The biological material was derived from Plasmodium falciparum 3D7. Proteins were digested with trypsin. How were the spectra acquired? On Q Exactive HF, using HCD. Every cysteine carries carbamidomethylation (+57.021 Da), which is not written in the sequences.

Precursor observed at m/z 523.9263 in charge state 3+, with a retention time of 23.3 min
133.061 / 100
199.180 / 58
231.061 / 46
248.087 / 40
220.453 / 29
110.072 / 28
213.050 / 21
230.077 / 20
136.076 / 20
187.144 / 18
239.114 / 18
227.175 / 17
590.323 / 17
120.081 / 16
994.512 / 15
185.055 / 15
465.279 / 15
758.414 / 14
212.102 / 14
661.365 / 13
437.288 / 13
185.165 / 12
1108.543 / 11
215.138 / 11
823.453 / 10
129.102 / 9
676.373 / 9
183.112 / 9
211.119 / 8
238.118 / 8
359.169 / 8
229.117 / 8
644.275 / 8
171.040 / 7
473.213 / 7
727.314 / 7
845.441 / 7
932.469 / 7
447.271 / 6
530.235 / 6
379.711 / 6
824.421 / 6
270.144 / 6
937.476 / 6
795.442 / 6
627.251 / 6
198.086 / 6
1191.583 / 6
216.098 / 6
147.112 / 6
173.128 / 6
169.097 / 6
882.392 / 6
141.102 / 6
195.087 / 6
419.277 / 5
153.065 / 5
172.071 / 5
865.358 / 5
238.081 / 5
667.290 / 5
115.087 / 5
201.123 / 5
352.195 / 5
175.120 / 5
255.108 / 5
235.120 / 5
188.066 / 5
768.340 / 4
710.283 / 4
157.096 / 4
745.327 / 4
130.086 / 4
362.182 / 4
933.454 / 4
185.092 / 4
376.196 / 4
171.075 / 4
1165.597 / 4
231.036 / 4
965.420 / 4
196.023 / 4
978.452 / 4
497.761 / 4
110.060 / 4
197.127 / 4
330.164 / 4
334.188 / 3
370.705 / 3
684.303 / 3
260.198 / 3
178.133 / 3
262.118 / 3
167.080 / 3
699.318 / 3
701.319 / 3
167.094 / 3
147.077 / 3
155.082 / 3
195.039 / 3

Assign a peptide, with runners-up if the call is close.
1. IITHPNFNGNTLDN	almost certain

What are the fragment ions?
  133.061 y1
  248.087 y2
  227.175 b2
  465.279 b4
  676.373 b6
  823.453 b7
  937.476 b8
  994.512 b9
  497.761 b9²⁺
  1108.543 b10
  230.077 y2-H2O
  231.061 y2-NH3
  447.271 b4-H2O
  1191.583 b11-H2O
  199.180 a2
  437.288 a4
  172.071 int(NG)
  187.144 int(IT-CO)
  197.127 int(IT-H2O)
  198.086 int(NT-H2O)
  201.123 int(LD-CO)
  211.119 int(TH-CO)
  212.102 int(PN)
  215.138 int(IT)
  216.098 int(NT)
  229.117 int(LD)
  235.120 int(HP)
  239.114 int(TH)
  262.118 int(NF)
  330.164 int(TLD)
  334.188 int(ITH-H2O)
  352.195 int(ITH)
  359.169 int(PNF)
  473.213 int(PNFN)
  530.235 int(PNFNG)
  644.275 int(PNFNGN)
  110.072 Imm-H
  120.081 Imm-F

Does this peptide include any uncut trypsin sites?
No.

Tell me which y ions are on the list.
y1 and y2.

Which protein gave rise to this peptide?
Trypsin (P00761, Sus scrofa), residues 78 to 91.